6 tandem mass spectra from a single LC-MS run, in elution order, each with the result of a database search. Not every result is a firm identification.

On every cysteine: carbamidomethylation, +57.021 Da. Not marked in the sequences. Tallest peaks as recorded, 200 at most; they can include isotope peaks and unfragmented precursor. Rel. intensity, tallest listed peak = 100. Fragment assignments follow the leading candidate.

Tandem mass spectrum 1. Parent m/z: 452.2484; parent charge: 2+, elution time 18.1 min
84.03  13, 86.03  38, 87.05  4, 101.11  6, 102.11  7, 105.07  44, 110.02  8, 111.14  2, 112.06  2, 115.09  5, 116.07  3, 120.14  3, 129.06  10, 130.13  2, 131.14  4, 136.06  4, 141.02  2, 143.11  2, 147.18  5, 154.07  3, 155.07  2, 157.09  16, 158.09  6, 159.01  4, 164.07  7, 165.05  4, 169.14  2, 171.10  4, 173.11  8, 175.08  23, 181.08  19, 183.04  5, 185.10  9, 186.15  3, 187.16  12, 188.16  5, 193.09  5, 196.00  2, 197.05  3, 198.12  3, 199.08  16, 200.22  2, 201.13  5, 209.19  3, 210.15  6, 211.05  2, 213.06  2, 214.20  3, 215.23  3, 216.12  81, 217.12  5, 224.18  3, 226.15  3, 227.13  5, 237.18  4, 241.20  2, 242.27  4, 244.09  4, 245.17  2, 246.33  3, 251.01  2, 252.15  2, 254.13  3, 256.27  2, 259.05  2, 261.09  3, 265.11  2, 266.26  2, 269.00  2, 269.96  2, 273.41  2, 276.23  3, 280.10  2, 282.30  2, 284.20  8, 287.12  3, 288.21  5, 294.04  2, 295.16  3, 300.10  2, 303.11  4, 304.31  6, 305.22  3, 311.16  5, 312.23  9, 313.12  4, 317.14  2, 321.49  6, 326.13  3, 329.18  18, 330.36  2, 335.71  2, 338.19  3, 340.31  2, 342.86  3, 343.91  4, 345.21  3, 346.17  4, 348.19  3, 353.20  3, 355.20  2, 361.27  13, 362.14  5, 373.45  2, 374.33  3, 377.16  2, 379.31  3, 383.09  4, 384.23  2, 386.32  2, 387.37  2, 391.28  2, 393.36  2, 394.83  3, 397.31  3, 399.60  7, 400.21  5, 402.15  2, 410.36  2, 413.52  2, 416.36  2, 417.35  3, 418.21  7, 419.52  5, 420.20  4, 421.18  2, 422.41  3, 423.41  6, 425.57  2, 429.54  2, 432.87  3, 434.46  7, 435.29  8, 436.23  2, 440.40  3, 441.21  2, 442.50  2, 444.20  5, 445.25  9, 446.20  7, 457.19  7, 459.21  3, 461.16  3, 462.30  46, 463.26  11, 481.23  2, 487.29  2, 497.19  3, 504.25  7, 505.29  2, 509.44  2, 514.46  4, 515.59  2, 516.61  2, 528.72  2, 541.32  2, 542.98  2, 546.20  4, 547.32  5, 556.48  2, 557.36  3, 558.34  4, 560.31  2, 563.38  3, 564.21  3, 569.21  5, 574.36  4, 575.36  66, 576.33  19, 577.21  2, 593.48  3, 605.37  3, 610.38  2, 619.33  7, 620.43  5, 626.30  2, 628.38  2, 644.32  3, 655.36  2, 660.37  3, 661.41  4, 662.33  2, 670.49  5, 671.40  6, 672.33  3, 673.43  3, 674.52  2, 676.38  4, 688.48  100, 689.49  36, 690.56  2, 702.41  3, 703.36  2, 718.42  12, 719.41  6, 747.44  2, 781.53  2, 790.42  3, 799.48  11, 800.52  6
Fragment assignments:
ion	m/z
y(1)+ +R	175.08
y(3)+ +GE	361.27
y(4)+ +T	462.30
y(5)+ +L	575.36
y(6)+ +L	688.48
b(2)+ +SQ	216.12
b(3)+ +L	329.18
y(1)-H2O+	157.09
y(4)-NH3+	445.25
y(7)-NH3+	799.48
b(2)-H2O+	198.12
b(2)-NH3+	199.08
b(3)-NH3+	312.23
imm L/I	86.03
y(4)+ 13C	463.26
y(5)+ 13C	576.33
y(6)+ 13C	689.49
y(7)-NH3+ 13C	800.52
Candidate: SQLLTGER (prob. 0.95)

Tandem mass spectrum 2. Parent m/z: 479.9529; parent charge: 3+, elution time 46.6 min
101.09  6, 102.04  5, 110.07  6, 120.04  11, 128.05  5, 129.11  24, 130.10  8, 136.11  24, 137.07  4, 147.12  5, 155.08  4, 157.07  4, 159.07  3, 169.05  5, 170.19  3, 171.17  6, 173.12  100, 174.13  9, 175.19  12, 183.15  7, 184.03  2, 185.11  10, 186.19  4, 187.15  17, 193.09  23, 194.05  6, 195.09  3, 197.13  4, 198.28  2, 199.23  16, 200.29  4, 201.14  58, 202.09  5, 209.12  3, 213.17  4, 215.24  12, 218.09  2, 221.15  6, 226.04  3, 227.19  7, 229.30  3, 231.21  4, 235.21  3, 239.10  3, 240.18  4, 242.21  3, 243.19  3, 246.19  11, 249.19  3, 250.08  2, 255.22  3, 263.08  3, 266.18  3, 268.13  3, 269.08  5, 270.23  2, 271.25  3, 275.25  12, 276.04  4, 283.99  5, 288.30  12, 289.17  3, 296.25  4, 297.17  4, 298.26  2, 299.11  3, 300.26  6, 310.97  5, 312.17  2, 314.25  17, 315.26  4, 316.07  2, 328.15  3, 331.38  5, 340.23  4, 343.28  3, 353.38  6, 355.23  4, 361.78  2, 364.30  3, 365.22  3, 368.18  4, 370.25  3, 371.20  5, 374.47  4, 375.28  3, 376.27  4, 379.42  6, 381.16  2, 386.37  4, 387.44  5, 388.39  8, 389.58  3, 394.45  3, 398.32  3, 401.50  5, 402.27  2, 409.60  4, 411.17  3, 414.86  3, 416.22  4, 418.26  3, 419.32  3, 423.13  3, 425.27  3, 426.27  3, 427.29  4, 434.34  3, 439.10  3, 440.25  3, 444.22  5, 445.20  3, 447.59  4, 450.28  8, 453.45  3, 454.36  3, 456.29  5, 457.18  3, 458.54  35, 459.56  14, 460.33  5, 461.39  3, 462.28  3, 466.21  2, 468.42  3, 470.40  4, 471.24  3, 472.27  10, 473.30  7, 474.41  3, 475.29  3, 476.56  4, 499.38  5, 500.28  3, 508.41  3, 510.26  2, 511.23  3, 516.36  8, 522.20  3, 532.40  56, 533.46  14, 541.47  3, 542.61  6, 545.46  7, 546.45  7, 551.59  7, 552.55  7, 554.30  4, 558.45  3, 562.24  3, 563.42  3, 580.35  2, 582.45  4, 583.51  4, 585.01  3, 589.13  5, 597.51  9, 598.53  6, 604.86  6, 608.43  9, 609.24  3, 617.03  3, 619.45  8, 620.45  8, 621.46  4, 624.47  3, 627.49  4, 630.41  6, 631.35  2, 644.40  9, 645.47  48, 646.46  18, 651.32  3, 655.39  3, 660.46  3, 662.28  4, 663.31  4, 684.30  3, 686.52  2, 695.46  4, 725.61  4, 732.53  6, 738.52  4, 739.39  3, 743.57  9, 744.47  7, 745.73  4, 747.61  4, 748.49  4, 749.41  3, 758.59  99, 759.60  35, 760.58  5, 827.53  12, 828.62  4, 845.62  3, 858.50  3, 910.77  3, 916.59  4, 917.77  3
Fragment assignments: none made
Candidate: none found

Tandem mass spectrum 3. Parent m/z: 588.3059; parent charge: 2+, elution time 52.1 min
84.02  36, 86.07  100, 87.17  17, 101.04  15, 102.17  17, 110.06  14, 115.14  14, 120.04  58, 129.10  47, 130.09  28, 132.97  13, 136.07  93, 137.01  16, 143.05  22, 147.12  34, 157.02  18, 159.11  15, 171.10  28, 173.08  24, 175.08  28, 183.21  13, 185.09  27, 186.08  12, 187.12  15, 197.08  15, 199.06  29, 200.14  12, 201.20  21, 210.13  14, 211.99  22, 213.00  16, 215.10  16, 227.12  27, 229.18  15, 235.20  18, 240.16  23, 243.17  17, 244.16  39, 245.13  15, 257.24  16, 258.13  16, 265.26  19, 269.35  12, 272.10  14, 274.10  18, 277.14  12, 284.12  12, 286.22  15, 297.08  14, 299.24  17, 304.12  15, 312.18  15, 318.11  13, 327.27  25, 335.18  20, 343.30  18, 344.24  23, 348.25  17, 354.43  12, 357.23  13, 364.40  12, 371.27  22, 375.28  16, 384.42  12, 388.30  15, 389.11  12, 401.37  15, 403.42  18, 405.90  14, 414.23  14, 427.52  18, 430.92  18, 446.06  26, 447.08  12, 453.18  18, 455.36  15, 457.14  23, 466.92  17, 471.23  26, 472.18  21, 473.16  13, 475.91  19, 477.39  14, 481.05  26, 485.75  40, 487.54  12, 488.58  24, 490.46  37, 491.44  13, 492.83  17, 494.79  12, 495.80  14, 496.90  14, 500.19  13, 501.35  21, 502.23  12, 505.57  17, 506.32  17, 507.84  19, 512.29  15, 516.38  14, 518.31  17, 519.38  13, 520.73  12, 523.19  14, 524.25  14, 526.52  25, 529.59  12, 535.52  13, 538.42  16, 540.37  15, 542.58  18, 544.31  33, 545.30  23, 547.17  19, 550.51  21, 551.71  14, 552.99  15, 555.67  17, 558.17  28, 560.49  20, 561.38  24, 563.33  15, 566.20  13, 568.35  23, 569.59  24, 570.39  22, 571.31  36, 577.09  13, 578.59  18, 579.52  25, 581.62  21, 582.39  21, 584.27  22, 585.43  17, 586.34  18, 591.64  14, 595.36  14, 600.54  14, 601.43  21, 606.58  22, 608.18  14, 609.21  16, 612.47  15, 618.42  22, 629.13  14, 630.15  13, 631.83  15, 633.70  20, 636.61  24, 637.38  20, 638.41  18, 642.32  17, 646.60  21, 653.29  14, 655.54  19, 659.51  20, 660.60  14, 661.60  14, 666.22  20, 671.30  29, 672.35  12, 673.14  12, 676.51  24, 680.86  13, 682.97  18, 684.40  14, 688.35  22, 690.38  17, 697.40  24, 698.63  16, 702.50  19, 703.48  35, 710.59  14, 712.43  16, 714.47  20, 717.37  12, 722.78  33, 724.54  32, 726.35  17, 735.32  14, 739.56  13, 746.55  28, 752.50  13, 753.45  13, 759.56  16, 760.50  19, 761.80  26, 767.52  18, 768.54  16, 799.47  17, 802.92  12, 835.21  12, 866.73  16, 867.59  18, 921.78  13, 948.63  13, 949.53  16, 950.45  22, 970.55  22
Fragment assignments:
ion	m/z
y(1)+ +R	175.08
y(2)+ +V	274.10
y(4)+ +SE	490.46
y(5)+ +A	561.38
y(6)+ +G	618.42
y(7)+ +K	746.55
b(2)+ +KD	244.16
b(2)-NH3+	227.12
b(3)-NH3+	284.12
a(1)+	101.04
prec-H2O++	579.52
y(4)+ 13C	491.44
Candidate: KDGEKGASEVR (prob. 0.70); or anything else (prob. 0.30)

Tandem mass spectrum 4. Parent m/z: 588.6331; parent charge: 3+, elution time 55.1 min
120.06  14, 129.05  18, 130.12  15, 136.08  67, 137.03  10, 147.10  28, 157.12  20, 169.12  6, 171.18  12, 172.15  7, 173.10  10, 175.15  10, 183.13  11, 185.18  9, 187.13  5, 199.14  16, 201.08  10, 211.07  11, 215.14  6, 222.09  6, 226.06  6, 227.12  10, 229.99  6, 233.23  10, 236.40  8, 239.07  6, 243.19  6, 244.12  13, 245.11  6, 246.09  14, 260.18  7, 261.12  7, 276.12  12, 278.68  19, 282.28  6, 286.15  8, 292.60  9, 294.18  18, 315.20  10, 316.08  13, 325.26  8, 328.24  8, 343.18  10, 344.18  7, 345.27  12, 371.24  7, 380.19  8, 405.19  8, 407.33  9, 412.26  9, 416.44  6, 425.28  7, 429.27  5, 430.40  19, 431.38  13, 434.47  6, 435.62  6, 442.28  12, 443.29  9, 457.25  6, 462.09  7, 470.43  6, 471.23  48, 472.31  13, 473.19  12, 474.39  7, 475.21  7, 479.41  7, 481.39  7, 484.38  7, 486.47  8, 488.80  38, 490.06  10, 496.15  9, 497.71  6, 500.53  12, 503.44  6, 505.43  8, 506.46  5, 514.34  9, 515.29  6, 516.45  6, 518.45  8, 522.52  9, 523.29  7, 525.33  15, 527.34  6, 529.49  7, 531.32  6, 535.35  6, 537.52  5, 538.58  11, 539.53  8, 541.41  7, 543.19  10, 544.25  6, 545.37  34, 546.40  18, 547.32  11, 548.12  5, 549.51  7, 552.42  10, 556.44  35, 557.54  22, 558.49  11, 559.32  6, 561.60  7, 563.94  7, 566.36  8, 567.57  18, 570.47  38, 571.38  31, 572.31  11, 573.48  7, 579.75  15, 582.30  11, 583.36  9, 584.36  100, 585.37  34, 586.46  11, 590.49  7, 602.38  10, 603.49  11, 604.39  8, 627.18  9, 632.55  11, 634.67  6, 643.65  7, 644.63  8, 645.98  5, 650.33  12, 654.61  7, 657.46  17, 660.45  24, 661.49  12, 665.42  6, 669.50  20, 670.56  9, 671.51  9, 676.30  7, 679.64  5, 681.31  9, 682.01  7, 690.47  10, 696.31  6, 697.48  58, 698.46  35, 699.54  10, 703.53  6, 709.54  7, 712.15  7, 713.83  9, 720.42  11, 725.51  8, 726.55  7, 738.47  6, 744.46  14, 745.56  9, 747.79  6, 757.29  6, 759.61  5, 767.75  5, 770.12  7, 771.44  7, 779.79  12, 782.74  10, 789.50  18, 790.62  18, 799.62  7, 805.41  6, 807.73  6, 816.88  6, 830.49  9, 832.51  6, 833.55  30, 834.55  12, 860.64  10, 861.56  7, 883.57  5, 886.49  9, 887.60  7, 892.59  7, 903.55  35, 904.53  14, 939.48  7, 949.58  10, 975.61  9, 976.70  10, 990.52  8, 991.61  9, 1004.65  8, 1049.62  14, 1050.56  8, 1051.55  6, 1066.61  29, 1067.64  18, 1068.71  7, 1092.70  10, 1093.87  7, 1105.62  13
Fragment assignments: none made
Candidate: none found

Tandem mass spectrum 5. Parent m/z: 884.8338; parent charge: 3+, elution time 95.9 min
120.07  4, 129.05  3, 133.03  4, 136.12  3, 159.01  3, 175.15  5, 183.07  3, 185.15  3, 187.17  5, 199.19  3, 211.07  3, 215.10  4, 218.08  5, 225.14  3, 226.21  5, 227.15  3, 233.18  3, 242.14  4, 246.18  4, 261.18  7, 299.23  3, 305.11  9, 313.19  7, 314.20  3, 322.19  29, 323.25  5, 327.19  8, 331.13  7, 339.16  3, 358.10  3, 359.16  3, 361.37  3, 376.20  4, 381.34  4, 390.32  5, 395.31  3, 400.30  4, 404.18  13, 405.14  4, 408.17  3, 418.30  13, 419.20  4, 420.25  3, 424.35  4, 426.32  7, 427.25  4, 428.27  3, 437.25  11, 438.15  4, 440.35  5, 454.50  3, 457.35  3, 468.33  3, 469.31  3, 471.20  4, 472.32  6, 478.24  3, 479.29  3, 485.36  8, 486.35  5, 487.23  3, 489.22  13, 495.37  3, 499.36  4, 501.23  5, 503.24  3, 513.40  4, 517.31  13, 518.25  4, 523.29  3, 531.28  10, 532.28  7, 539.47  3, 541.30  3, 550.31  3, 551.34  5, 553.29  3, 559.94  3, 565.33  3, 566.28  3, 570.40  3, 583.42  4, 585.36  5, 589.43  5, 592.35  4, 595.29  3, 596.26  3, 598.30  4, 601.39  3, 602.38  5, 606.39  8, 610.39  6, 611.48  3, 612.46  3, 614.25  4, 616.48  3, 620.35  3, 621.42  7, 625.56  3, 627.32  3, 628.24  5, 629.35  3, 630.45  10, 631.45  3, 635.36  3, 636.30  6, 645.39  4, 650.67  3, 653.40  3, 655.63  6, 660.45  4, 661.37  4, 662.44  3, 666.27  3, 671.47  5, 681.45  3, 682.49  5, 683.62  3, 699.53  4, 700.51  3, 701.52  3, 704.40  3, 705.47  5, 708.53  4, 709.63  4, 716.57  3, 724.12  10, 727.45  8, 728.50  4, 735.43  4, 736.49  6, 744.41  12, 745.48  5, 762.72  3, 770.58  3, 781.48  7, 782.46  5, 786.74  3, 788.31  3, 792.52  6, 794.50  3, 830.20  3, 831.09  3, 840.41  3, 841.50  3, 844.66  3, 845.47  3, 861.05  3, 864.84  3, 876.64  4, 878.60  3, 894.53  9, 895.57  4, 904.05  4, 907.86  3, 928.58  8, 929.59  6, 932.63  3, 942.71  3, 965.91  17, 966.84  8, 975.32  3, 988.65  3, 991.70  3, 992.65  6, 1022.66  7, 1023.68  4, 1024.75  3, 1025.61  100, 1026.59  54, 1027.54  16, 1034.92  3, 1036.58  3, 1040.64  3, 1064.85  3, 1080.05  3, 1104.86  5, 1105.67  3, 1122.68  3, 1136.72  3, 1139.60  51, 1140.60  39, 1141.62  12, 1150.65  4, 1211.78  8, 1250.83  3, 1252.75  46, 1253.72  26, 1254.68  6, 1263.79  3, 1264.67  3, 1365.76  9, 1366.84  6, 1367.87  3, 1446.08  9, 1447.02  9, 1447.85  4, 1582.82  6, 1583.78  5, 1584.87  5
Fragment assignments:
ion	m/z
y(1)+ +R	175.15
y(2)+ +F	322.19
b(3)+ +AVR	327.19
b(5)+ +GF	531.28
b(6)+ +V	630.45
b(11)+	1252.75
b(11)+++	418.30
b(12)+ +L	1365.76
b(13)+++ +V	489.22
y(2)-NH3+	305.11
b(13)-H2O++	724.12
a(3)+	299.23
imm F	120.07
imm Y	136.12
b(6)+ 13C	631.45
b(11)+ 13C	1253.72
b(12)+ 13C	1366.84
Candidate: AVRGFVVLSHWLVSLHRLPYFR (prob. 0.25); or GPLSAALLPTASGAPVLLEPHPQFLR (prob. 0.15); or anything else (prob. 0.60)

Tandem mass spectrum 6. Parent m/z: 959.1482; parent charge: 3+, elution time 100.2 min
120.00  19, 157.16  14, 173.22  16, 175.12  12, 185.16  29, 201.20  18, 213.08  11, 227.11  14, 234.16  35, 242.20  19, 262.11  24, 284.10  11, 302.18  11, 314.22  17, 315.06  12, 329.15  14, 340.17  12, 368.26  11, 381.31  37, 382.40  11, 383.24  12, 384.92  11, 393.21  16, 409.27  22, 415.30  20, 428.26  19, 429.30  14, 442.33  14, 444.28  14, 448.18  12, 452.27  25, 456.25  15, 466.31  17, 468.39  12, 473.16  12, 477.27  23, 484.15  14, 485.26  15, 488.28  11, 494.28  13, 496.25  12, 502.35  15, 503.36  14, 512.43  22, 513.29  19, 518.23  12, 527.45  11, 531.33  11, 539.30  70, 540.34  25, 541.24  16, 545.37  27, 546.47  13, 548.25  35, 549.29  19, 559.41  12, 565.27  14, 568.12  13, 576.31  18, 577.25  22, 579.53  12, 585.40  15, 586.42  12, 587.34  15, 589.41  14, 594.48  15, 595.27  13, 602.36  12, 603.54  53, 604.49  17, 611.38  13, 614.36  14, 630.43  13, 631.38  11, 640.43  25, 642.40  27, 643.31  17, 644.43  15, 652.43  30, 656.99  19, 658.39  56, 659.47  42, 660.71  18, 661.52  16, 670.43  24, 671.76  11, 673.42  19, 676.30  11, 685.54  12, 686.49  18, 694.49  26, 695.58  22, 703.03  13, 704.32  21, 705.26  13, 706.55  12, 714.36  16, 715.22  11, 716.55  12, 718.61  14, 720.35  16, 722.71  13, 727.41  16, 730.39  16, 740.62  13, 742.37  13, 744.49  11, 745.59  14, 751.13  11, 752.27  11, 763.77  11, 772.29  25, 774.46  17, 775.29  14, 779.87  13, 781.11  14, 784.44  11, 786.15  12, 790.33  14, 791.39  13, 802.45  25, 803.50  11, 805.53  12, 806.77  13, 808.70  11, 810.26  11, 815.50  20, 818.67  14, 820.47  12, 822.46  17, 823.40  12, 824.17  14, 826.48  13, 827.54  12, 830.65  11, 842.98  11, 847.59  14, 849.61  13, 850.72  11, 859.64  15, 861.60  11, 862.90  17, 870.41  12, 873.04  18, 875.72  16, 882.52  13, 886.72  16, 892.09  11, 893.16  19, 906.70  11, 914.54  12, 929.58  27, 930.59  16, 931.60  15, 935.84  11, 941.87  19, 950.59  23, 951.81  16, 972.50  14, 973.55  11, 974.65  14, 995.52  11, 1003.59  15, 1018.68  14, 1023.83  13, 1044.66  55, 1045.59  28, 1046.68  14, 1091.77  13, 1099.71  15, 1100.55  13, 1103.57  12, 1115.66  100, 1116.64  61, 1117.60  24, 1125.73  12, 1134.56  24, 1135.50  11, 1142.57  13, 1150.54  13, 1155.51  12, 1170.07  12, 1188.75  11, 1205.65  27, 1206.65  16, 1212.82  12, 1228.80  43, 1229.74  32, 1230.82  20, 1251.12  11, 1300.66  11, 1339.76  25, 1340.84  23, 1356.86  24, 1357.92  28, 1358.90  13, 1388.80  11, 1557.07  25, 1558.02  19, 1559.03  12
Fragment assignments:
ion	m/z
y(2)+ +SK	234.16
y(3)+ +F	381.31
y(4)+ +A	452.27
y(5)+ +S	539.30
y(6)+ +I	652.43
y(7)+ +Y	815.50
y(8)+ +N	929.58
y(9)+ +D	1044.66
y(10)+ +A	1115.66
y(11)+ +L	1228.80
y(12)+ +Q	1356.86
b(2)+ +IA	185.16
b(3)+ +E	314.22
b(4)+ +T	415.30
b(5)+ +S	502.35
b(6)+ +G	559.41
b(7)+ +V	658.39
b(8)+ +S	745.59
b(9)+ +G	802.45
b(10)+ +G	859.64
b(12)+ +M[Oxidation]Q	1134.56
b(13)+ +A	1205.65
b(13)++	603.54
b(17)++	824.17
y(3)+ 13C	382.40
y(5)+ 13C	540.34
b(9)+ 13C	803.50
y(8)+ 13C	930.59
y(9)+ 13C	1045.59
y(10)+ 13C	1116.64
b(12)+ 13C	1135.50
b(13)+ 13C	1206.65
y(11)+ 13C	1229.74
Candidate: IAETSGVSGGM[Oxidation]QALSLQLADNYISAFSK via the M+1 peak (prob. 0.90)

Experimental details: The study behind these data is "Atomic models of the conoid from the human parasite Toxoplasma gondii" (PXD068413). The specimen is from Toxoplasma gondii. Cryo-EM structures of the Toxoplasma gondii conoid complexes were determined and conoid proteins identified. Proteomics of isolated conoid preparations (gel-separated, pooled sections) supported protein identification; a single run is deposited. The digesting enzyme was trypsin. Data acquired on Orbitrap Eclipse. Fragment m/z values are accurate only to about 0.5.